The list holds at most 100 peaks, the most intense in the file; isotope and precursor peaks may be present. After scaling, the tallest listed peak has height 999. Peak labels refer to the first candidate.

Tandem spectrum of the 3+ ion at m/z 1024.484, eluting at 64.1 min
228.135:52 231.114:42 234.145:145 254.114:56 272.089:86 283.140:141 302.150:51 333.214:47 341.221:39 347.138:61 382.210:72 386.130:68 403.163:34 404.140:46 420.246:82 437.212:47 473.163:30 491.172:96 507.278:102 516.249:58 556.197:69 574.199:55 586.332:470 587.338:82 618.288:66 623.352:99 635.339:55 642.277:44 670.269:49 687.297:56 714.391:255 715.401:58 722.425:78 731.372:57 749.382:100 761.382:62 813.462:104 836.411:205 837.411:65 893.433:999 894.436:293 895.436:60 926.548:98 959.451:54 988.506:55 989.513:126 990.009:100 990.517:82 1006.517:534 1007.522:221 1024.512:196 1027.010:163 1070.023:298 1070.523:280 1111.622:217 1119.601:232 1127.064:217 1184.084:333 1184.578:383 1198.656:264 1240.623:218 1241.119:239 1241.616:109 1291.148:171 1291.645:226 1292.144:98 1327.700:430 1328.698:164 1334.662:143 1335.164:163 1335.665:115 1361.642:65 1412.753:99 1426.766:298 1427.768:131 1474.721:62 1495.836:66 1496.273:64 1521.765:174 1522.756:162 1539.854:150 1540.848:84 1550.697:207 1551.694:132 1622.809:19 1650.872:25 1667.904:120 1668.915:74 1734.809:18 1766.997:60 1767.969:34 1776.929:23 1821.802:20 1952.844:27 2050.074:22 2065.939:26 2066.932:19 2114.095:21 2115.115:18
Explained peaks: 893.433 (y9), 1006.517 (y10), 1184.578 (y23++ M+1), 1184.084 (y23++), 1070.023 (y21++), 894.436 (y9 M+1), 1070.523 (y21++ M+1), 1241.119 (y24++ M+1), 1119.601 (y11), 1291.645 (y25++ M+1), 1007.522 (y10 M+1), 1240.623 (y24++), 1550.697 (b15), 836.411 (y8), 1521.765 (y15), 1291.148 (y25++), 1335.164 (y26++ M+1), 1522.756 (y15 M+1), 234.145 (y2), 1334.662 (y26++), 1551.694 (b15 M+1), 1335.665 (y26++ M+2), 1241.616 (y24++ M+2), 507.278 (y5), 749.382 (y7), 1292.144 (y25++ M+2), 491.172 (b5), 272.089 (b3-H2O), 420.246 (y4), 386.130 (b4-H2O), 837.411 (y8 M+1), 761.382 (y15++), 895.436 (y9 M+2), 516.249 (internal PSSML), 731.372 (y7-H2O), 687.297 (b7-H2O), 635.339 (y6), 988.506 (y10-H2O), 333.214 (y3), 404.140 (b4), 403.163 (internal PSSM), 473.163 (b5-H2O), 1952.844 (b19), 2065.939 (b20), 1821.802 (b18), 1622.809 (y16), 2066.932 (b20 M+1)
Peptide call: DSSNSTLDLSGSRETPSSMLLGSNQSSVSK (secure)
Formula: C122H207N37O53S
Calculated mass: 3070.4361 Da
Matched intensity: 57%
Cleavages seen: 18 of 29
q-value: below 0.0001
Protein's organism: Mus musculus
Measured neutral mass: 3070.430 Da
Residues whose order the peaks leave open: D1-N4, D8-L9, S10-E14, P16-S18, S29-K30

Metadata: The sample comes from Mus musculus. The sample: material: nuclear extract; extract: GFP-trap immunoprecipitate. Digestion protease: trypsin. The mass spectrometer used was Q Exactive HF-X, with HCD as the fragmentation method.